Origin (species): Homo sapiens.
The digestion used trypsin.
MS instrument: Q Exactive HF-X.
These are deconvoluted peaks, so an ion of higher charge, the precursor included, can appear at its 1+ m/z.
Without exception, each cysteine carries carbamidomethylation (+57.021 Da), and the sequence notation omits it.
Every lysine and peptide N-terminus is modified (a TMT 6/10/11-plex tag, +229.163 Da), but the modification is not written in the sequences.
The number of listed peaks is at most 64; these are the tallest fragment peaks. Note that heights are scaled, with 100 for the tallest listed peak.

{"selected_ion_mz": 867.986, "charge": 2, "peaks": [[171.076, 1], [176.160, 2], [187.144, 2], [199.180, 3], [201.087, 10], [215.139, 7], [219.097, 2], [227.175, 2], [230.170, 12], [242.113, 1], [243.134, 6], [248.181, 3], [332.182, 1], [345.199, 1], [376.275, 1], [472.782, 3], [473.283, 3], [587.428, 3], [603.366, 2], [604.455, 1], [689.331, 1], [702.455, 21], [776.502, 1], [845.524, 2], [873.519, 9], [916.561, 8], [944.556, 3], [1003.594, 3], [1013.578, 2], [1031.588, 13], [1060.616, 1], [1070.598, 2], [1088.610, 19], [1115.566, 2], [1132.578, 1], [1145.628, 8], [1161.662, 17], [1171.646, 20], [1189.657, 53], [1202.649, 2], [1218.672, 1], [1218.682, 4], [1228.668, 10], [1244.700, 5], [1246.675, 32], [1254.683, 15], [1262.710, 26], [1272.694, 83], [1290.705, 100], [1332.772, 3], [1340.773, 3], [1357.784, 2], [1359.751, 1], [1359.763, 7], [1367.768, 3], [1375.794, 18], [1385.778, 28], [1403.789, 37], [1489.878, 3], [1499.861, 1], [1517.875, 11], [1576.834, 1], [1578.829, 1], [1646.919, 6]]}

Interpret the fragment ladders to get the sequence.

The precursor at m/z 867.986, charge 2+, has a neutral mass of 1733.957 Da.

Beginning at a proton (1.007), read the b ions from the N-terminus:
b1 587.428: +586.421 = K(+229.16) with the terminal +229.16
b2 702.455: +115.027 = D
b4 873.519: +171.064 = perhaps G + N (order unknown)
b5 944.556: +71.037 = A
b6 1031.588: +87.032 = S
b7 1088.610: +57.022 = G
b8 1189.657: +101.047 = T
b9 1290.705: +101.048 = T
b10 1403.789: +113.084 = L/I
MH+ - H2O - last b ion: 313.17 = residues not identified by this step

Combined: KD[171.064]ASGTTL[313.17]. These steps give only the mass of each gap. L stands for leucine or isoleucine, which have the same mass.

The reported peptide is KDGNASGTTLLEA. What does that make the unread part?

171.064: GN, 171.064 by calculation
313.17: LEA, 313.164 by calculation
Whole peptide: calculated 1733.957 Da, measured 1733.957.

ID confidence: 99%
Fragment matches:
219.097 → y2
332.182 → y3
587.428 → b1
702.455 → b2
873.519 → b4
944.556 → b5
1031.588 → b6
1088.610 → b7
1189.657 → b8
1290.705 → b9
1403.789 → b10
201.087 → y2-H2O
1013.578 → b6-H2O
1070.598 → b7-H2O
1171.646 → b8-H2O
1272.694 → b9-H2O
1385.778 → b10-H2O
845.524 → a4
916.561 → a5
1003.594 → a6
1060.616 → a7
1161.662 → a8
1262.710 → a9
1375.794 → a10
187.144 → int TL-CO
199.180 → int LL-CO
215.139 → int TL
227.175 → int LL
243.134 → int LE
230.170 → whole tag